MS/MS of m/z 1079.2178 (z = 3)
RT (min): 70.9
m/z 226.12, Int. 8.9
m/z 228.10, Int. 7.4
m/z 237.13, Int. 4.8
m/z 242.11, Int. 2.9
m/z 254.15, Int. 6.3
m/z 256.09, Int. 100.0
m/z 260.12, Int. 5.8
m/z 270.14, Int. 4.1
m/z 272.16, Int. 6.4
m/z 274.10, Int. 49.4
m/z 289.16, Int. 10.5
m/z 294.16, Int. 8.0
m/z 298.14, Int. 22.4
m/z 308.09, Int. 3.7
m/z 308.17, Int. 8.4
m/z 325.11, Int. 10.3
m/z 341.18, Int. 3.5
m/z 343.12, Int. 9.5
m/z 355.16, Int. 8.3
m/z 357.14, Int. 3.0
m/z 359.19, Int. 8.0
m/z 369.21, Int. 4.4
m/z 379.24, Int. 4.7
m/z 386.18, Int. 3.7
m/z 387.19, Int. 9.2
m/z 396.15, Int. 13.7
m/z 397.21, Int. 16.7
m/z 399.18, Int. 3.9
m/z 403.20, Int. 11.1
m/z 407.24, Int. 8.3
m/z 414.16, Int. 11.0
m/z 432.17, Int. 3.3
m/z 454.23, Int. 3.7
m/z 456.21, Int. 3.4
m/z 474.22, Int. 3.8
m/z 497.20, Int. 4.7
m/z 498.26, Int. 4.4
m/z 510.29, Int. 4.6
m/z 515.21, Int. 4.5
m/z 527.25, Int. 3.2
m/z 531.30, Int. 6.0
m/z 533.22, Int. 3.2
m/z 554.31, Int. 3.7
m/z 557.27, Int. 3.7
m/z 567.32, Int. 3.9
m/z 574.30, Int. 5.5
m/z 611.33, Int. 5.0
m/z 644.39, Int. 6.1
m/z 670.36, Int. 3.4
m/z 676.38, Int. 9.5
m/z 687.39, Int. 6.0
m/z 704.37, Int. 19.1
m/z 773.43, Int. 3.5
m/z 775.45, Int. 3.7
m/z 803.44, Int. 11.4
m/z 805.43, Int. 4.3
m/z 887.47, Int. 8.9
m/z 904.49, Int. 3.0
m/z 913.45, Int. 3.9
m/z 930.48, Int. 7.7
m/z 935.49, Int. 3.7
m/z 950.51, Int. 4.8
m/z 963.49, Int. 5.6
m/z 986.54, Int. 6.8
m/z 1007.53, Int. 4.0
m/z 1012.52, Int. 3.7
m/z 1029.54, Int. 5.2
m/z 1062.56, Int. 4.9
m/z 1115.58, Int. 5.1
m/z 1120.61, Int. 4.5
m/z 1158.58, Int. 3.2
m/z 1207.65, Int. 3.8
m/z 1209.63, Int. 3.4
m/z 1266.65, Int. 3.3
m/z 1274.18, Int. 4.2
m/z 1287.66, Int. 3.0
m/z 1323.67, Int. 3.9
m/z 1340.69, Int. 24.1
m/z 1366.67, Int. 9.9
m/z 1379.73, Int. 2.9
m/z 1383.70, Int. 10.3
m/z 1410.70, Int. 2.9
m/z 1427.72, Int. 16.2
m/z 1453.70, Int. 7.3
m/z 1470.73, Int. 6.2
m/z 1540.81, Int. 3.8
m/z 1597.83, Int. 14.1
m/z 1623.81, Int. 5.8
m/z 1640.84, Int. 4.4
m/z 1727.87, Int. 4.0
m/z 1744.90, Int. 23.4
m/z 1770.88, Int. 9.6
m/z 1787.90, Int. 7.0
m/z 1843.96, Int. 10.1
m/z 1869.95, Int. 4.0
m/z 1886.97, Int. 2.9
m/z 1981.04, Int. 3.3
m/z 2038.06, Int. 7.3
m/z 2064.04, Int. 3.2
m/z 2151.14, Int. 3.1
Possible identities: none found
Measured neutral mass: 3234.632 Da

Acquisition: The digesting enzyme was trypsin. Peptide fragmentation: HCD.